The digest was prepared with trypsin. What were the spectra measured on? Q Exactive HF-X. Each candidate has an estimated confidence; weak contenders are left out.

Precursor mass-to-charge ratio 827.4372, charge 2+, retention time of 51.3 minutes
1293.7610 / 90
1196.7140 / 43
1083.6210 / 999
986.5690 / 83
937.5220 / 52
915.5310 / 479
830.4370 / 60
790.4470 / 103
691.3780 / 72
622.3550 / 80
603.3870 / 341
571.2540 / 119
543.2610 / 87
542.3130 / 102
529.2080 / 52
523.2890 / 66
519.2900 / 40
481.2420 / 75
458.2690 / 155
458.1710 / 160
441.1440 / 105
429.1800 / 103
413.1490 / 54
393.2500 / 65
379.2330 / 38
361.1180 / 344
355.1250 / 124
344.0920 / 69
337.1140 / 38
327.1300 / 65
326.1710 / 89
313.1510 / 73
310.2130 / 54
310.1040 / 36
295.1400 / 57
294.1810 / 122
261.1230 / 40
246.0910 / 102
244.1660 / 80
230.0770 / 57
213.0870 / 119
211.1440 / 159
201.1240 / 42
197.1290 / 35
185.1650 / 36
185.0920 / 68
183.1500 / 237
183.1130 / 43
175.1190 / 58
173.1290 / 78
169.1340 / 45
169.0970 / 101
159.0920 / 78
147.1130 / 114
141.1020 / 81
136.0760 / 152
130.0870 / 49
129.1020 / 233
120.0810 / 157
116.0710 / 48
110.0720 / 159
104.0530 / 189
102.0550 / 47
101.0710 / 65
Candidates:
  MNDPLPAPSQPIVFK	very high
PTMs: none | Formula: C76H120N18O21S | Precursor error: +0.1 ppm | Backbone bonds with an ion: 10 of 14 | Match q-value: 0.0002
Identified fragments:
147.11,y(1)
294.18,y(2)
393.25,y(3)
603.39,y(5)
915.53,y(8)
458.27,y(8)^2
986.57,y(9)
1083.62,y(10)
542.31,y(10)^2
1196.71,y(11)
1293.76,y(12)
246.09,b(2)
361.12,b(3)
458.17,b(4)
571.25,b(5)
129.10,y(1)-H2O
130.09,y(1)-NH3
344.09,b(3)-NH3
441.14,b(4)-NH3
543.26,a(5)
141.10,internal PA-CO
169.10,internal PA
183.15,internal PL-CO
185.09,internal PS
211.14,internal PL
213.09,internal DP
230.08,internal ND
295.14,internal PSQ-H2O
310.21,internal PIV
313.15,internal PSQ
326.17,internal DPL
327.13,internal NDP
379.23,internal PLPA
481.24,internal PAPSQ
523.29,internal PSQPI
622.36,internal PSQPIV
101.07,Q immonium
104.05,M immonium
120.08,F immonium